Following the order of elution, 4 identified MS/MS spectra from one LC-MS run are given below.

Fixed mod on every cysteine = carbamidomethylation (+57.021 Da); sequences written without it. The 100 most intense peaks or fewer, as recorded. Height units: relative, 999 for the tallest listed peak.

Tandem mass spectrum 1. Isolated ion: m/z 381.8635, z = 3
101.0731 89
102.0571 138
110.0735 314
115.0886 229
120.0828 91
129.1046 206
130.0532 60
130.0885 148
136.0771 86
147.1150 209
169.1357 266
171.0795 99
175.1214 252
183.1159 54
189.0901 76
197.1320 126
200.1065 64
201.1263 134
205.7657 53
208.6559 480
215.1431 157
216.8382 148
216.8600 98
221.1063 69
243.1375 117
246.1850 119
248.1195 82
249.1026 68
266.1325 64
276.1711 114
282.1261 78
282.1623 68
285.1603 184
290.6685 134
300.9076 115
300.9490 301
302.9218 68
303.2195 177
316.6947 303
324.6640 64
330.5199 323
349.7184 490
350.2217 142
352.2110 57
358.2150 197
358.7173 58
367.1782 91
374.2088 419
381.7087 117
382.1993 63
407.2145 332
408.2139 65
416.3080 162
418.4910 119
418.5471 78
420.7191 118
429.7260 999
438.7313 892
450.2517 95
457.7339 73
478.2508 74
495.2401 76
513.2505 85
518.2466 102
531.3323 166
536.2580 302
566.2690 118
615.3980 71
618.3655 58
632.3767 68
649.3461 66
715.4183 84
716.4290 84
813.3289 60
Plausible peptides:
1. TQHQIEMTR: high
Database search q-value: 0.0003 | Species: Brochothrix thermosphacta | Residues whose order the peaks leave open: T1-Q2
Assigned peaks: 101.0731 is immonium Q, 102.0571 is immonium E, 110.0735 is immonium H, 175.1214 is y1, 248.1195 is b4(2+), 276.1711 is y2, 367.1782 is b3, 407.2145 is y3, 408.2139 is y3+i, 457.7339 is y7(2+), 495.2401 is b4, 513.2505 is y8-NH3(2+), 518.2466 is y4-H2O, 536.2580 is y4, 649.3461 is y5

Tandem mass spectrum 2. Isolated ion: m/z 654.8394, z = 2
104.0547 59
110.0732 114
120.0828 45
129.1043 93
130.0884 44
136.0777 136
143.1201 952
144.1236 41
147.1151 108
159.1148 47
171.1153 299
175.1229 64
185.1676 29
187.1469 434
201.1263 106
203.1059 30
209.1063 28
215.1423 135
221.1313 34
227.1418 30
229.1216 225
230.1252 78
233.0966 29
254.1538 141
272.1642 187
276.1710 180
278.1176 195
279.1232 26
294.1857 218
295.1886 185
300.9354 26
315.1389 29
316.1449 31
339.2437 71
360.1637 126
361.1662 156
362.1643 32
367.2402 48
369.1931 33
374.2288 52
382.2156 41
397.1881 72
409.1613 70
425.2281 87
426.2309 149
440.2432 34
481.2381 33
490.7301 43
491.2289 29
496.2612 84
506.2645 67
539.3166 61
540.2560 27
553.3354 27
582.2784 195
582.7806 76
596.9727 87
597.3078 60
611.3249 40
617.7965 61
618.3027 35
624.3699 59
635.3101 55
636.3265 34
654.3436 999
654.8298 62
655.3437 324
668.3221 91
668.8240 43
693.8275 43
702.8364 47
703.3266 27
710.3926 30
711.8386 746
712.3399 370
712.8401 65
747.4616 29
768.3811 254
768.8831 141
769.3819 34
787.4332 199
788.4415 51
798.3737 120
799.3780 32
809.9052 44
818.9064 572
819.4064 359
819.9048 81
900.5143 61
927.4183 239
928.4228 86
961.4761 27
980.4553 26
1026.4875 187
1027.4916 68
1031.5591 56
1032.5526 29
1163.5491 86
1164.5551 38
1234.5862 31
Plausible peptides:
1. YNMIYAIHQR: fairly high
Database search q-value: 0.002 | Species: Brochothrix thermosphacta | Residues whose order the peaks leave open: Y1-N2, H8-Q9
Assigned peaks: 104.0547 is immonium M, 110.0732 is immonium H, 136.0777 is immonium Y, 175.1229 is y1, 278.1176 is b2, 279.1232 is b2+i, 409.1613 is b3, 440.2432 is y3, 553.3354 is y4, 624.3699 is y5, 787.4332 is y6, 788.4415 is y6+i, 900.5143 is y7, 1031.5591 is y8

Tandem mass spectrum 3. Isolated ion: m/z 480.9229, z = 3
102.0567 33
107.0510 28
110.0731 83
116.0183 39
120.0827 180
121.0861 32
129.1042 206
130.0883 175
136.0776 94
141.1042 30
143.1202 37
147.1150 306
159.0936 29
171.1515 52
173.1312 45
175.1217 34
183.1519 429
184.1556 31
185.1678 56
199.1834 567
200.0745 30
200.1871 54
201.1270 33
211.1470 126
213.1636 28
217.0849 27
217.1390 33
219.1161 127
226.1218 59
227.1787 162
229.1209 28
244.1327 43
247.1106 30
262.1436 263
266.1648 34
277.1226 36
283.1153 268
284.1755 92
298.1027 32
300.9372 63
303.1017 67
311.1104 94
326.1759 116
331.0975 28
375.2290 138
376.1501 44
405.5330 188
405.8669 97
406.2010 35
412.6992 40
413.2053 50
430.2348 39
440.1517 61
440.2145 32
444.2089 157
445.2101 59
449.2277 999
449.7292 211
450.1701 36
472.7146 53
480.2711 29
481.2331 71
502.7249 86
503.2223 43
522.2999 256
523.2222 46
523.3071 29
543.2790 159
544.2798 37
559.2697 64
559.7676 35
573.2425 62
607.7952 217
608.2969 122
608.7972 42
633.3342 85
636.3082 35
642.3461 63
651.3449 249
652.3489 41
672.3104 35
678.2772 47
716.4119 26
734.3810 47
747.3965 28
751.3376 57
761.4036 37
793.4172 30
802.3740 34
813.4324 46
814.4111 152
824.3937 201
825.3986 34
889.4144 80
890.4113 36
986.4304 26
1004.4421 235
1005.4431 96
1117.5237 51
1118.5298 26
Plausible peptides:
1. LLPIDSCVVCHK: high
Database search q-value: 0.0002 | Residues whose order the peaks leave open: none
Assigned peaks: 110.0731 is immonium H, 129.1042 is y1-H2O, 130.0883 is y1-NH3, 147.1150 is y1, 199.1834 is a2, 200.1871 is a2+i, 227.1787 is b2, 266.1648 is y2-H2O, 284.1755 is y2, 326.1759 is PID internal, 405.5330 is y10(3+), 405.8669 is y10(3+)+i, 406.2010 is y10(3+)+2i, 444.2089 is y3, 445.2101 is y3+i, 502.7249 is y8(2+), 503.2223 is y8(2+)+i, 543.2790 is y4, 544.2798 is y4+i, 559.2697 is y9(2+), 559.7676 is y9(2+)+i, 573.2425 is PIDSC internal, 607.7952 is y10(2+), 608.2969 is y10(2+)+i, 608.7972 is y10(2+)+2i, 642.3461 is y5, 672.3104 is PIDSCV internal, 802.3740 is y6, 889.4144 is y7, 890.4113 is y7+i, 986.4304 is y8-H2O, 1004.4421 is y8, 1005.4431 is y8+i, 1117.5237 is y9, 1118.5298 is y9+i
Probable co-eluting peptide: M(+15.99)YEFLDK (2+), giving 262.1436 is y2, 311.1104 is b2, 375.2290 is y3, 440.1517 is b3, 522.2999 is y4, 651.3449 is y5, 814.4111 is y6

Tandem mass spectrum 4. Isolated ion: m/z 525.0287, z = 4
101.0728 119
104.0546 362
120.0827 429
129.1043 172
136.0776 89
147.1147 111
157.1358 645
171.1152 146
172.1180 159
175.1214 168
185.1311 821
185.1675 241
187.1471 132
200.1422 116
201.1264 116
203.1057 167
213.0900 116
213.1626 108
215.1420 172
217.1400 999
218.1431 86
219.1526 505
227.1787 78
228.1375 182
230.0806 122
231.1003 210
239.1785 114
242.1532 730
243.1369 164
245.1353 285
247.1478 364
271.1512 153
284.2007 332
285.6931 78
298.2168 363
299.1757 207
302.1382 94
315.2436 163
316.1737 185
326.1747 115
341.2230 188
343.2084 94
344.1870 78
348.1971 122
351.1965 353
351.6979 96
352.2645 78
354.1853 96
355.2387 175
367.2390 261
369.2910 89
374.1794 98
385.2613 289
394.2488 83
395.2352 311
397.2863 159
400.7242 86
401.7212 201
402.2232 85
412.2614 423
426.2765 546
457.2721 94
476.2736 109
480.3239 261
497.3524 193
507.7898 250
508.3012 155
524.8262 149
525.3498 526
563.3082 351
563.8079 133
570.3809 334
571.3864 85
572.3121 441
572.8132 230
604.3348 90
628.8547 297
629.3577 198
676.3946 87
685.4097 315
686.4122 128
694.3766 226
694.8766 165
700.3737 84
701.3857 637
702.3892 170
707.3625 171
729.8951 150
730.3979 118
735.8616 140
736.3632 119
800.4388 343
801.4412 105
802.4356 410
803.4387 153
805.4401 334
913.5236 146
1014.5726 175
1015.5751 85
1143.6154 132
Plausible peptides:
1. VLTEALGNSFDHIHSSELK: fairly high
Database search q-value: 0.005 | Species: Brochothrix thermosphacta | Residues whose order the peaks leave open: V1-L2, T3-L6, G7-I13, S16-L18
Assigned peaks: 120.0827 is immonium F, 129.1043 is y1-H2O, 147.1147 is y1, 185.1675 is a2, 213.1626 is b2, 476.2736 is y4, 563.3082 is y5, 700.3737 is y6, 735.8616 is y13(2+), 736.3632 is y13(2+)+i

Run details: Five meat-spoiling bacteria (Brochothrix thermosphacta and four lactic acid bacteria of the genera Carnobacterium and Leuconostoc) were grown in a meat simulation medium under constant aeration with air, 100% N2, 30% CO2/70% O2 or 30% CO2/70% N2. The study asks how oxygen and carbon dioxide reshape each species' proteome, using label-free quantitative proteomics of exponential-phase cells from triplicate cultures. The sample: material: bacterial cells; medium: meat simulation medium; time: exponential growth phase. Protease used: trypsin. Spectra were recorded on Q Exactive HF-X using HCD fragmentation.